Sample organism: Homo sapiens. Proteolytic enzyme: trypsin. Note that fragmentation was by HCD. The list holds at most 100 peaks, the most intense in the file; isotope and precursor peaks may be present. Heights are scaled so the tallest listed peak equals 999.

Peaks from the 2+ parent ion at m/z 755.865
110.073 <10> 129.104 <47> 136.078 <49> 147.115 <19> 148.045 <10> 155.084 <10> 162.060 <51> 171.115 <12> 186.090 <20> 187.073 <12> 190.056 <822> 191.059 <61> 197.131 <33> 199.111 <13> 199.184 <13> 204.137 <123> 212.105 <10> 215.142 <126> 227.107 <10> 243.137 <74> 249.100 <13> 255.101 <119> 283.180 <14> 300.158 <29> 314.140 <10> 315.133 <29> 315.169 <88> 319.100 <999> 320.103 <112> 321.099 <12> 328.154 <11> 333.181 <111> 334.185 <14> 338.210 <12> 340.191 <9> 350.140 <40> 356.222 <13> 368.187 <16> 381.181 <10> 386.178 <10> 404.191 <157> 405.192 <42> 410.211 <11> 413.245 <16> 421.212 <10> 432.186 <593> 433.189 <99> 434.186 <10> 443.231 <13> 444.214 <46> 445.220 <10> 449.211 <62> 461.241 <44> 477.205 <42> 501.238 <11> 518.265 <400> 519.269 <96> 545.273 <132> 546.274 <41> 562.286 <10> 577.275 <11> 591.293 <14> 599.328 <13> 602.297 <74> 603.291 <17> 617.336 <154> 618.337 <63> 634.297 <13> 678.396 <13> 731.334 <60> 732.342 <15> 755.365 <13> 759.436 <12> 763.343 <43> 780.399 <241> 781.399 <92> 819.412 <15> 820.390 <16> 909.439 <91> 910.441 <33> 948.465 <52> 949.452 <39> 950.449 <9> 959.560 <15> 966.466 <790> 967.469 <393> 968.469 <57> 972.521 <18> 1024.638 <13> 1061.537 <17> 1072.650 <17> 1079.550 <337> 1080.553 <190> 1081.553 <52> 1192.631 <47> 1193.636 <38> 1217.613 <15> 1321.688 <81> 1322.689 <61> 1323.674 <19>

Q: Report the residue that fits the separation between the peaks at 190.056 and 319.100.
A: The gap comes to 129.044. The residue that fits is glutamate (E), residue mass 129.043.

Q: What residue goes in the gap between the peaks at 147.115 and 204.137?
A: Gap 57.022: glycine (G), residue mass 57.021.

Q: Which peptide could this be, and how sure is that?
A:
1) [+42.0106]-M[+15.9949]ELLGEYVGQEGK (firm)

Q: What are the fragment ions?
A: y1-H2O 129.104, Imm-Y 136.078, y1 147.115, a1 162.060, int(LG) 171.115, int(GQ) 186.090, int(GE) 187.073, b1 190.056, b1+i 191.059, y2 204.137, int(EL-CO) 215.142, int(EL) 243.137, b2-CH4SO 255.101, int(LGE) 300.158, int(GQE) 315.133, y3-H2O 315.169, b2 319.100, b2+i 320.103, y3 333.181, y3+i 334.185, int(ELL-H2O) 338.210, int(GEY) 350.140, int(ELL) 356.222, b3-CH4SO 368.187, a3 404.191, a3+i 405.192, int(ELLG) 413.245, b3 432.186, b3+i 433.189, y4-H2O 443.231, y4-NH3 444.214, y4-NH3+i 445.220, int(GEYV) 449.211, y4 461.241, y5-NH3 501.238, y5 518.265, y5+i 519.269, b4 545.273, b4+i 546.274, y6-H2O 599.328, b5 602.297, y6 617.336, y6+i 618.337, b6 731.334, b6+i 732.342, y7 780.399, y7+i 781.399, y8 909.439, y8+i 910.441, y9 966.466, y9+i 967.469, y9+2i 968.469, y10-H2O 1061.537, y10 1079.550, y10+i 1080.553, y10+2i 1081.553, y11 1192.631, y11+i 1193.636, y12 1321.688, y12+i 1322.689

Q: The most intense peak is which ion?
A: At m/z 319.100: b2, corresponding to the first 2 residues (ME), charge 1+.

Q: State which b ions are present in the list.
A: b1, b2, b3, b4, b5 and b6.